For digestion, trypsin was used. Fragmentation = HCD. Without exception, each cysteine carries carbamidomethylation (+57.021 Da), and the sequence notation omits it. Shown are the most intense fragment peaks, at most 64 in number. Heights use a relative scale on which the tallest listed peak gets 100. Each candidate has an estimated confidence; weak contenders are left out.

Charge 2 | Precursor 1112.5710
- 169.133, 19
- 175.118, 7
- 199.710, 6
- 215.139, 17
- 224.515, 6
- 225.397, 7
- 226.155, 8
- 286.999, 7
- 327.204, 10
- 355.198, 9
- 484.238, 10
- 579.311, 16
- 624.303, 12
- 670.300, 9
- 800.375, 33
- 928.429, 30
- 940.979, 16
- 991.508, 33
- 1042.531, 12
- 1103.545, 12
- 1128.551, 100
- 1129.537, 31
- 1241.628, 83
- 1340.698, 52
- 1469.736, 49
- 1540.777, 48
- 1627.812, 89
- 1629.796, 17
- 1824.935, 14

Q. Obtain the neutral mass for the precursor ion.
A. 2223.127 Da, i.e. (m/z − 1.00728) × 2.

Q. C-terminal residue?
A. R, that is, arginine.

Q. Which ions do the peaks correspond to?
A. y1 (175.118), y6 (800.375), y7 (928.429), y9 (1128.551), y10 (1241.628), y11 (1340.698), y12 (1469.736), y13 (1540.777), y14 (1627.812), y17^2 (940.979), y18^2 (991.508), b6-18 (579.311), a2 (215.139), internal TGPV (355.198), internal PVSAE (484.238)

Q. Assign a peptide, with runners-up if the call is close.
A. EITGPVSAEVISLQHEEMVR [confident]

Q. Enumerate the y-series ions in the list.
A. y1, y6, y7, y9, y10, y11, y12, y13, y14, y17 and y18.